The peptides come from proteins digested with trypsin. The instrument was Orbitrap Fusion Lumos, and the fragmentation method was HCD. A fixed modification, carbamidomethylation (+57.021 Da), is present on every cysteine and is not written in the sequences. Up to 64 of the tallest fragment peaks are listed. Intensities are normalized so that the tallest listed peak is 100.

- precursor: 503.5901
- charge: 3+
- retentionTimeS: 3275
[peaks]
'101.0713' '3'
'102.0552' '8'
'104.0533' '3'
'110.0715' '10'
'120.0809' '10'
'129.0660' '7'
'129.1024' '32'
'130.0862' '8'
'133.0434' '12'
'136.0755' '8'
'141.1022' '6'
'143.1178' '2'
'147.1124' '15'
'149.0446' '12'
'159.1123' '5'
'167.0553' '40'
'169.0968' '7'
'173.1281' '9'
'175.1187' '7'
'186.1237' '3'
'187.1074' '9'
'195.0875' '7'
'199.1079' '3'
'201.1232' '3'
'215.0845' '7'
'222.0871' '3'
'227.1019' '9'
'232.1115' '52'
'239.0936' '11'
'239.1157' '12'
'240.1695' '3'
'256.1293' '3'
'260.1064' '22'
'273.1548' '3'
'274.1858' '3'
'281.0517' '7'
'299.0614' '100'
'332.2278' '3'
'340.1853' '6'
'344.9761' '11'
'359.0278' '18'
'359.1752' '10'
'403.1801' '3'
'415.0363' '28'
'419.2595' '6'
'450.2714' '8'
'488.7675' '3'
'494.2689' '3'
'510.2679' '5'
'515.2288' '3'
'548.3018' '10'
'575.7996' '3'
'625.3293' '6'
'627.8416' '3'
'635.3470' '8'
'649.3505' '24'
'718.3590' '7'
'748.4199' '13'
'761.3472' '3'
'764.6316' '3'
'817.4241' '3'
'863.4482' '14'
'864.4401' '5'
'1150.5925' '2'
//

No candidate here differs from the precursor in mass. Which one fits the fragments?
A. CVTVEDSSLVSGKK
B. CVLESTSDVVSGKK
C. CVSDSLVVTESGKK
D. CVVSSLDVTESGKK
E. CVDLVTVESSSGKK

D, which is CVVSSLDVTESGKK. How many b and y ions does each candidate match? 5 for A, 5 for B, 9 for C, 14 for D and 5 for E.

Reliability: 0.99
Interpreted peaks: 232.1115 [a2], 129.1024 [y1-H2O], 649.3505 [y6], 260.1064 [b2], 147.1124 [y1], 863.4482 [y8], 748.4199 [y7], 133.0434 [a1], 548.3018 [y5], 359.1752 [b3], 102.0552 [immonium E], 130.0862 [y1-NH3], 419.2595 [y4], 625.3293 [y12²⁺], 761.3472 [b7], 515.2288 [b5-H2O], 332.2278 [y3], 488.7675 [y9²⁺], 273.1548 [internal-SGK], 575.7996 [y11²⁺], 403.1801 [internal-SSLD], 1150.5925 [y11]